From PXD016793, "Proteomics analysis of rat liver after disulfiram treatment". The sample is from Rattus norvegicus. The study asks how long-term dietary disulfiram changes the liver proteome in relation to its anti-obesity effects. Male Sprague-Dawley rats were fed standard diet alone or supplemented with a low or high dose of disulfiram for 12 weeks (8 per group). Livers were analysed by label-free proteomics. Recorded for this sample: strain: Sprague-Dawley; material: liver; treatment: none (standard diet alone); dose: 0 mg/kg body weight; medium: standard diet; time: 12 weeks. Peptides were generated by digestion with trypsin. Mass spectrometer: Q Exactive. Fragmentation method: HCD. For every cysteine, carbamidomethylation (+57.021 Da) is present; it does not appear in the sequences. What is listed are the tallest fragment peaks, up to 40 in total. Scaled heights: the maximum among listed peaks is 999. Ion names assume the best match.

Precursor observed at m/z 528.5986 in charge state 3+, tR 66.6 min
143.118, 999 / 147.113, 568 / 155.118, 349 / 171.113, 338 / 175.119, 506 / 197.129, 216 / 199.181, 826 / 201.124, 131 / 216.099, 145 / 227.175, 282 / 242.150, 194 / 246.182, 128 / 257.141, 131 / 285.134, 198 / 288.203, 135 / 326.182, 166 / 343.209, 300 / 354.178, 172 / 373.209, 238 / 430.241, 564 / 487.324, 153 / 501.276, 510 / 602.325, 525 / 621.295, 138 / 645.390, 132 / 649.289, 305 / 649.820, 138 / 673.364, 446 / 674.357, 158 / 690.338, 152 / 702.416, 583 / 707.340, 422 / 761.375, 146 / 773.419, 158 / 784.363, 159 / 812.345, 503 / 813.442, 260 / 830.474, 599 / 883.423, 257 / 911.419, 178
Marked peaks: y1 175.12, y3 343.21, y4 430.24, y5 501.28, y6 602.33, y7 673.36, y13²⁺ 707.34, b2 171.11, b6 649.29, b8 911.42, y3-NH3 326.18, a2 143.12, a6 621.30, a8 883.42
Peptide call: AVDNQVYVATASPAR and a sodium ion in place of a proton (+21.982 Da), position not fixed by the fragments
Estimated confidence: 90%